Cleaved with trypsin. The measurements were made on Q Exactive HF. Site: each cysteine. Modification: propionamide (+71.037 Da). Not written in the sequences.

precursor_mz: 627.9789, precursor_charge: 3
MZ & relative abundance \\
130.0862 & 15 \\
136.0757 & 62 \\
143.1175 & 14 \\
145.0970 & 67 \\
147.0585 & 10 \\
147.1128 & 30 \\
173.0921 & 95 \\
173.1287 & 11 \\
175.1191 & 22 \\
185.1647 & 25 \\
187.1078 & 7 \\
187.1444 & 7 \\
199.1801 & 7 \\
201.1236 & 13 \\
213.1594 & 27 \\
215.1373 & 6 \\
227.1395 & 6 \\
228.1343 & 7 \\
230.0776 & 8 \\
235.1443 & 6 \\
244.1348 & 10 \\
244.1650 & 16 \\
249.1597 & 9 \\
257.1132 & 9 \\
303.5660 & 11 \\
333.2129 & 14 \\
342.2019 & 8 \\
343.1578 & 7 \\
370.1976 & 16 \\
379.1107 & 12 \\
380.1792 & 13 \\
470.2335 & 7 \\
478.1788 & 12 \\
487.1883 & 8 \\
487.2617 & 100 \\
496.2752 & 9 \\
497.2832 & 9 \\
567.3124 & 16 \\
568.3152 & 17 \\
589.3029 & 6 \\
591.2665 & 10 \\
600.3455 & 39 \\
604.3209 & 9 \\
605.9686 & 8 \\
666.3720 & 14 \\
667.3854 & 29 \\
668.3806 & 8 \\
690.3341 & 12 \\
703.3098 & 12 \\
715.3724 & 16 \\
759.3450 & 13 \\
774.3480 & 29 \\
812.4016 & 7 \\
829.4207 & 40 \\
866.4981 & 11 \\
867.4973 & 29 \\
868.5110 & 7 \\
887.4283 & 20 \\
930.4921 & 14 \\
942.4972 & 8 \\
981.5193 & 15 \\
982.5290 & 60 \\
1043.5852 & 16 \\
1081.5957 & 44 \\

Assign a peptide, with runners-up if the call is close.
LVCGM[+15.9949]VSYLNDLPSQR
Confidence: 99%
Lower-ranked matches: none close

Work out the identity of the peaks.
y1 175.12; y4 487.26; y4²⁺ 244.13; y5 600.35; y6 715.37; y7 829.42; y8 942.50; b2 213.16; b5 591.27; b6 690.33; y4-NH3 470.23; b7-H2O 759.35; a2 185.16; int(CGM[+15.9949]) 379.11; int(VCGM[+15.9949]) 478.18; Imm-Y 136.08
Another precursor seems to contribute: TAVDSLVAYSVK, charge 2, m/z 626.84; its peaks: y1 147.11; b2 173.09; y3 333.21; y4 496.28; y5 567.31; y8 866.50; y9 981.52